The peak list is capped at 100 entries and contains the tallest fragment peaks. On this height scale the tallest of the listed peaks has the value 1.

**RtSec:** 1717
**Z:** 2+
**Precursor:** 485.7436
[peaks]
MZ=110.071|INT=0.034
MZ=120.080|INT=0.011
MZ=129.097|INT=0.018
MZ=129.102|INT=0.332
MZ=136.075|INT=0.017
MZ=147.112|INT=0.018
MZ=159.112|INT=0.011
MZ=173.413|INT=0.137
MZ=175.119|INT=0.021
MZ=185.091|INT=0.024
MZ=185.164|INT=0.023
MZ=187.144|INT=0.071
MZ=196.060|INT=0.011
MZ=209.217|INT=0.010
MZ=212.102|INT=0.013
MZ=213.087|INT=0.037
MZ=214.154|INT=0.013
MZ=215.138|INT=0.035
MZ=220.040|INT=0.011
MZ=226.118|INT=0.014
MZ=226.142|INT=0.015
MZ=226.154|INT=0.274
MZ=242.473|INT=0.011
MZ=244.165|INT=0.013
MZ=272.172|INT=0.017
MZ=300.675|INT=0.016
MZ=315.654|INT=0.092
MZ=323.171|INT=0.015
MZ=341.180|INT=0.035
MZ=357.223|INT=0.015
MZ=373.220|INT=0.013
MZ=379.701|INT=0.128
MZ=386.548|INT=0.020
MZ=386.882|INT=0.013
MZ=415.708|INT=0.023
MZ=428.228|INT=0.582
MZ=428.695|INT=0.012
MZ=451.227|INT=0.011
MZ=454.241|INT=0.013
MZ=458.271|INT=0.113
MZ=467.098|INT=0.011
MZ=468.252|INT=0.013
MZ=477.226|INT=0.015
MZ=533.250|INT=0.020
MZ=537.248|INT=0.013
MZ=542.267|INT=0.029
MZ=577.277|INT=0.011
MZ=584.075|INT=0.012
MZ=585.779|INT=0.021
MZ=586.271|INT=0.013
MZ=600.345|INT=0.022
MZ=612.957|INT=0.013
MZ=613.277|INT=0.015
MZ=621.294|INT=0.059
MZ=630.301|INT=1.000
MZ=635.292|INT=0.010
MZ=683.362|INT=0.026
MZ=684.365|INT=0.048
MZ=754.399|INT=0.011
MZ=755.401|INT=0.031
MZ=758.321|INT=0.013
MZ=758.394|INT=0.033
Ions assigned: y1 +R at 175.119 | y2 +P at 272.172 | y3 +T at 373.220 | y4 +C[Carbamidomethyl] at 533.250 | y5 +P at 630.301 | y5(2+) at 315.654 | y6 +K at 758.394 | y6(2+) at 379.701 | y7(2+) +P at 428.228 | b2 +DP at 213.087 | b3 +K at 341.180 | y5-NH3 at 613.277 | b3-H2O at 323.171 | a2 at 185.091 | p-NH3(2+) at 477.226 | PK internal at 226.154
Peptide matches:
  DPKPC[Carbamidomethyl]TPR - 99%
Explained intensity: 62% | Backbone bonds with an ion: 7 of 7 | Protein match: DAZ-associated protein 1 (DAZAP1, Q96EP5) | Location: 81-88 | Taxon: Homo sapiens | Specificity: one end was not made by the enzyme | Stretches of unproven order: none

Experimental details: Organism(s): Homo sapiens. Proteolytic enzyme: trypsin. Fragment spectra were generated by HCD and measured on Orbitrap Fusion.